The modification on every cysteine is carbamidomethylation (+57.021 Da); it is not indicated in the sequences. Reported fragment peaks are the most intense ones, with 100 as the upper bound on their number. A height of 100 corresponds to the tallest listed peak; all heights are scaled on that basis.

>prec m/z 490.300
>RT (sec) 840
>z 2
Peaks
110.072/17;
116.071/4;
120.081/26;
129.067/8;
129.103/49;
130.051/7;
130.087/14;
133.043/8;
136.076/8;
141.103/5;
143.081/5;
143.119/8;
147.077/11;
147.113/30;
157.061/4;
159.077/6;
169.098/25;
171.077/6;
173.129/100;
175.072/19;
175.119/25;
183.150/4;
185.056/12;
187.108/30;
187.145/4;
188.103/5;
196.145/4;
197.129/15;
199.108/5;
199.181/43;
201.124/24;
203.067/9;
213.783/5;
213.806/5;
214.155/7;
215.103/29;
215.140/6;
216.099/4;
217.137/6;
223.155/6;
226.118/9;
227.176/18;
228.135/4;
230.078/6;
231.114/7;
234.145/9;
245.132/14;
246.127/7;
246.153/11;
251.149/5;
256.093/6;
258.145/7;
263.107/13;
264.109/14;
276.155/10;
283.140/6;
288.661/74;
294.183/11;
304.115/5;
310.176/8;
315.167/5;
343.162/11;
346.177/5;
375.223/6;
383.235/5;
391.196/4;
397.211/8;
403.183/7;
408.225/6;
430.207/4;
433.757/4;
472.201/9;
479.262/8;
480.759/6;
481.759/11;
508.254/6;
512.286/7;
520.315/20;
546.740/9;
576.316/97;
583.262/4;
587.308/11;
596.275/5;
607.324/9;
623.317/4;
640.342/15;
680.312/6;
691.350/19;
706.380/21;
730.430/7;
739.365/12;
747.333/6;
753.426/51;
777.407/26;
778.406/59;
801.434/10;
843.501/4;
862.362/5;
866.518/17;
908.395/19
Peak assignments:
* 110.072 = imm(H)
* 129.103 = y1-H2O
* 130.087 = y1-NH3
* 147.113 = y1
* 199.181 = a2
* 227.176 = b2
* 383.235 = y3
* 433.757 = y7²⁺
* 512.286 = y4
* 623.317 = y5-NH3
* 640.342 = y5
* 753.426 = y6
* 866.518 = y7
Candidate: ILLQEHVK - very high, 99%
Chemical formula: C45H78N12O12
Theoretical neutral mass: 978.5862 Da
Intensity explained: 20%
Backbone bonds with an ion: 6 of 7
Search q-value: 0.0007
Source protein: Atl2 protein (atl2, A8KAZ3)
Residues: 99-106
Species: Danio rerio
Observed mass: 978.585 Da
Order taken from the database: H6-V7

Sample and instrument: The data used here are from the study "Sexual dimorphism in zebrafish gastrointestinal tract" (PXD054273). The sample analysed here came from Danio rerio. GI tract homogenized in 1% SDS with sonication; proteins run ~2 cm into 12% SDS-PAGE, in-gel reduction, alkylation and trypsin digestion; peptides extracted with formic acid/acetonitrile; label-free LC-MS/MS on Q Exactive HF. Sample details: material: gastrointestinal tract. The peptides result from digestion with trypsin. The measurements used Q Exactive HF as the mass spectrometer and HCD for fragmentation.